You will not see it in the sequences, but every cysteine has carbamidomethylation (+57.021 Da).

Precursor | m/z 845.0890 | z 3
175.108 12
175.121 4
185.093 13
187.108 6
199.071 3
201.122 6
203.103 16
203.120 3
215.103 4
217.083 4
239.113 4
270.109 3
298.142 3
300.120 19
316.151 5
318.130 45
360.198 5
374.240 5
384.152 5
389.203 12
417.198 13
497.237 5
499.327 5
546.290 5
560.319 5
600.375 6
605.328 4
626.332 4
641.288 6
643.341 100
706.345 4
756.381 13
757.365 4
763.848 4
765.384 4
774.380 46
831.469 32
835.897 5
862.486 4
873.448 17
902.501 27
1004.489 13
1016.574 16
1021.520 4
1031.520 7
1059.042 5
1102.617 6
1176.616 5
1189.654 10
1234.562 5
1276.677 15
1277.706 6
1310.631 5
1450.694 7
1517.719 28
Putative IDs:
* TTDVTGTVKLPEGTEMVMPGDNLK, good, 90%
Molecular formula: C107H181N27O39S2 | Calculated monoisotopic mass: 2532.2451 Da | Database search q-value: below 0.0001 | Species: Paracoccus denitrificans | Order not shown by the fragments: T5-L10, P11-G13, T14-E15, G20-D21, N22-K24
Assigned peaks:
y6 643.341
y7 774.380
b3 318.130
y14 1517.719
b3-18 300.120
y8 873.448
b2 203.103
b10 1016.574
y9 1004.489
b4 417.198
y7-18 756.381
b2-18 185.093
a4 389.203
a2 175.108
VT internal 201.122
DV-28 internal 187.108
PGDN internal 384.152
PGDNL internal 497.237
y11 1234.562
TDV internal 316.151
y3 374.240
y5 546.290
y20(2+) 1059.042
b8-18 757.365
DV internal 215.103
b15(2+) 765.384
TD internal 217.083
TD-18 internal 199.071
PGD internal 270.109
TDV-18 internal 298.142

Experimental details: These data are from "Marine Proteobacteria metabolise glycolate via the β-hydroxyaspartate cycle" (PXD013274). Origin (species): Paracoccus denitrificans PD1222. Sample details: strain: PD1222; material: cells; time: mid-exponential phase; extract: SDS lysate, tryptic peptides (SP3). Digest: trypsin. Instrument = Q Exactive.